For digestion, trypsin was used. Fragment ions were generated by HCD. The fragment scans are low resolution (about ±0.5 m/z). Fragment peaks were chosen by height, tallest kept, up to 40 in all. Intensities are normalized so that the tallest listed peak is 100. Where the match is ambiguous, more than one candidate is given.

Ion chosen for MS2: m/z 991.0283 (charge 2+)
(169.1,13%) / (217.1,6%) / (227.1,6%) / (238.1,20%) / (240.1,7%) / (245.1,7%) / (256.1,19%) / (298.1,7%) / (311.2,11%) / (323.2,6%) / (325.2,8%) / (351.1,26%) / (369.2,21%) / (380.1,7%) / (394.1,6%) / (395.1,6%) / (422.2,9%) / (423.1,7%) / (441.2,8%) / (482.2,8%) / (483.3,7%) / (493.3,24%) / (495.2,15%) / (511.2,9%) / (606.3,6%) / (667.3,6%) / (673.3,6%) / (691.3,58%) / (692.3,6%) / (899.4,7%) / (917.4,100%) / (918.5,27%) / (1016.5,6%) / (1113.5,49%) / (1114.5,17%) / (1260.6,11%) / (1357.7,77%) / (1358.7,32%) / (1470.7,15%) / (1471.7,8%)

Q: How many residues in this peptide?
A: 19 residues.

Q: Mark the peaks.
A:
m/z 240.1: b3
m/z 311.2: b4
m/z 380.1: b5-H2O
m/z 394.1: y3
m/z 493.3: b6-H2O
m/z 495.2: y4
m/z 511.2: b6
m/z 606.3: b7-H2O
m/z 673.3: y6-H2O
m/z 691.3: y6
m/z 692.3: y6 iso1
m/z 899.4: y8-H2O
m/z 917.4: y8
m/z 918.5: y8 iso1
m/z 1016.5: y9
m/z 1113.5: y10
m/z 1114.5: y10 iso1
m/z 1260.6: y11
m/z 1357.7: y12
m/z 1358.7: y12 iso1
m/z 1470.7: y13
m/z 1471.7: y13 iso1

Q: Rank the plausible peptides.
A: AAPASILPFPVPEPVTSC[Carbamidomethyl]K - near certain

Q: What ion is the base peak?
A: That's y8 at m/z 917.4, in other words the last 8 residues (PEPVTSCK), charge 1+.

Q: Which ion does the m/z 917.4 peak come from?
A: You are looking at y8 at m/z 917.4, which corresponds to the last 8 residues (PEPVTSCK), charge 1+.